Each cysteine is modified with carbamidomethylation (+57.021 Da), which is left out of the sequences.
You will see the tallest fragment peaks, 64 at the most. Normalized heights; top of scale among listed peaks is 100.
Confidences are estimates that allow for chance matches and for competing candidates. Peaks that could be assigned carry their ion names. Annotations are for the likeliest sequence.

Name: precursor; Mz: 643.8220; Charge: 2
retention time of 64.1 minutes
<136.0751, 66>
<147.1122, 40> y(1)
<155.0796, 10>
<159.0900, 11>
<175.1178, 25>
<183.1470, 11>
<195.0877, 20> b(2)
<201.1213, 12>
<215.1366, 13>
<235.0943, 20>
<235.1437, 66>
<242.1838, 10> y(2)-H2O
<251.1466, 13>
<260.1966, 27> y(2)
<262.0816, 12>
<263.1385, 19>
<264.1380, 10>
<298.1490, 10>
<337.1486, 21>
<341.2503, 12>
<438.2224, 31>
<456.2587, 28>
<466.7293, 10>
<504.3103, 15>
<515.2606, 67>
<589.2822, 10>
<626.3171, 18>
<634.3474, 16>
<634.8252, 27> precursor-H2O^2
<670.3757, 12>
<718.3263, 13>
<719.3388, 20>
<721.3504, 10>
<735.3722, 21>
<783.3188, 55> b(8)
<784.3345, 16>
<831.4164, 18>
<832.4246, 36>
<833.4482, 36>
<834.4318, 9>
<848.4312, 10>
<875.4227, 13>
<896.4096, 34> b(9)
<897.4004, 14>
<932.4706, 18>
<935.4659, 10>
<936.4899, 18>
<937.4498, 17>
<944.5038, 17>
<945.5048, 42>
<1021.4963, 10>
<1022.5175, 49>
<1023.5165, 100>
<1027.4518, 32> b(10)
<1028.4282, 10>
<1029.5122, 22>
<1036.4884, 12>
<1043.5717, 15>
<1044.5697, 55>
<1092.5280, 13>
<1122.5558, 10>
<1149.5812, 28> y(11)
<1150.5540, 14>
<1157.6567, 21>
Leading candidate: HGDGSTLDIMLK
Match confidence: 99%
Could also be: nothing close
PTMs: none
Bond coverage: 6 of 11
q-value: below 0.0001
Measured neutral mass: 1285.629 Da

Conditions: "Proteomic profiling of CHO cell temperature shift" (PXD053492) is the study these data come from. The sample was obtained from Cricetulus griseus. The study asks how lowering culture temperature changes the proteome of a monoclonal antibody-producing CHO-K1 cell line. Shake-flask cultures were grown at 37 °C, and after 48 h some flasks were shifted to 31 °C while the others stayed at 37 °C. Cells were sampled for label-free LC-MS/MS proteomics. Sample details: strain: CHO-K1 (monoclonal antibody producing); material: cells; medium: SFM-II; treatment: temperature shift to 31 °C. The proteins were cleaved with trypsin. Acquisition details: instrument Orbitrap Eclipse, fragmentation HCD.